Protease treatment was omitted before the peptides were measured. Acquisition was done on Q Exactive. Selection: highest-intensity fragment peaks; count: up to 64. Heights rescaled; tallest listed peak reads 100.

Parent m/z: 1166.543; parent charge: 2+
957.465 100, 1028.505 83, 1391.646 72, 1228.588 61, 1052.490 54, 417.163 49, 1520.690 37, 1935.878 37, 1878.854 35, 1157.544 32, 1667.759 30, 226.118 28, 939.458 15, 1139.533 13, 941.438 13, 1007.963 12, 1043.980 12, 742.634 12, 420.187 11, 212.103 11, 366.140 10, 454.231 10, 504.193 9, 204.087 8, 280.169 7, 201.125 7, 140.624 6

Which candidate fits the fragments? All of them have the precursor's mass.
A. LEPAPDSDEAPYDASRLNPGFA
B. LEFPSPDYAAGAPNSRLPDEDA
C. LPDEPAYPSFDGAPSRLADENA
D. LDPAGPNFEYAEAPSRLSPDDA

The answer is D.

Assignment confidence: very high, 99%
Peak identities:
- a2, 201.125
- internal PN, 212.103
- internal PAG, 226.118
- y4, 417.163
- b5, 454.231
- y5, 504.193
- y9-H2O, 939.458
- b9, 941.438
- y9, 957.465
- y10, 1028.505
- y20-NH3²⁺, 1043.980
- y20²⁺, 1052.490
- y11-H2O, 1139.533
- y11, 1157.544
- y12, 1228.588
- y13, 1391.646
- y14, 1520.690
- y15, 1667.759
- y17, 1878.854
- y18, 1935.878